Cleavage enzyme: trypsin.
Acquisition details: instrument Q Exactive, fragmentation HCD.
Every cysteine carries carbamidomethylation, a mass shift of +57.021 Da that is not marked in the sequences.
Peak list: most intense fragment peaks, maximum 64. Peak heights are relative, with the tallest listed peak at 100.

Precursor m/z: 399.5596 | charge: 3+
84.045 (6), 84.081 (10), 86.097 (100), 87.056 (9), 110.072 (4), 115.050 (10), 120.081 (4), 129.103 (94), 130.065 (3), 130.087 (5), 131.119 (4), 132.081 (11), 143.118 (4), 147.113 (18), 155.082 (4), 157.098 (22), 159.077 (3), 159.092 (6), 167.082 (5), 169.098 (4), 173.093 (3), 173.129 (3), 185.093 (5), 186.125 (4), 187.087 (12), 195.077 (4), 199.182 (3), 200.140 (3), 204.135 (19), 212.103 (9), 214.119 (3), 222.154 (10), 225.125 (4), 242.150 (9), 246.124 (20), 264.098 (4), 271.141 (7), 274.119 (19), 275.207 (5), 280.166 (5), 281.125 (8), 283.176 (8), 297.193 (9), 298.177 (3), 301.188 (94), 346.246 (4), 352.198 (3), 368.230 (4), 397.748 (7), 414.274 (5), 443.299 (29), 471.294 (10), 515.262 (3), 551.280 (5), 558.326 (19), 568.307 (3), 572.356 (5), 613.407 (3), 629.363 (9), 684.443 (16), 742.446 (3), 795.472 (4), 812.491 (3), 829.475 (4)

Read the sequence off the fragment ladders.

The precursor appears at m/z 399.5596 with charge 3+; its neutral mass is 1195.657 Da.

Beginning at water plus a proton (19.018), read the y ions from the C-terminus:
y1 147.113: +128.095 = K
y2 204.135: +57.022 = G
y3 301.188: +97.053 = P
y4 414.274: +113.086 = L/I
y5 471.294: +57.020 = G
y6 558.326: +87.032 = S
y7 629.363: +71.037 = A
y8 742.446: +113.083 = L/I
y9 829.475: +87.029 = S
Delta (MH+ - last y): 367.19 = an unresolved gap

In the b series, reading runs from the N-terminus and begins at a proton (1.007):
b(n) 157.098: +156.091 = possibly R, or G + V (order not shown)
b(n) 271.141: +114.043 = N
b(n) 568.307: +297.166 = an unresolved gap

From b 271.141, y 829.475 and the neutral mass: 97.06 = P

These steps get as far as <156.091>NPSLASGLPGK, leaving the gaps open. I and L are not distinguished.

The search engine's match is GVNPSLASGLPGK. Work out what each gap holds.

- GV: calculated 156.090, observed 156.091
The peptide's calculated mass is 1195.656 Da.

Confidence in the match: 0.99
What each peak is:
84.081  K-NH3 immonium
86.097  L/I immonium
87.056  N immonium
129.103  a2
130.087  y1-NH3
147.113  y1
155.082  int PG
157.098  b2
159.077  int AS
167.082  int PS-H2O
185.093  int PS
186.125  y2-H2O
204.135  y2
212.103  int NP
214.119  int VN
271.141  b3
280.166  int PSL-H2O
283.176  y3-H2O
298.177  int PSL
301.188  y3
414.274  y4
471.294  y5
551.280  b6-NH3
558.326  y6
568.307  b6
629.363  y7
742.446  y8
829.475  y9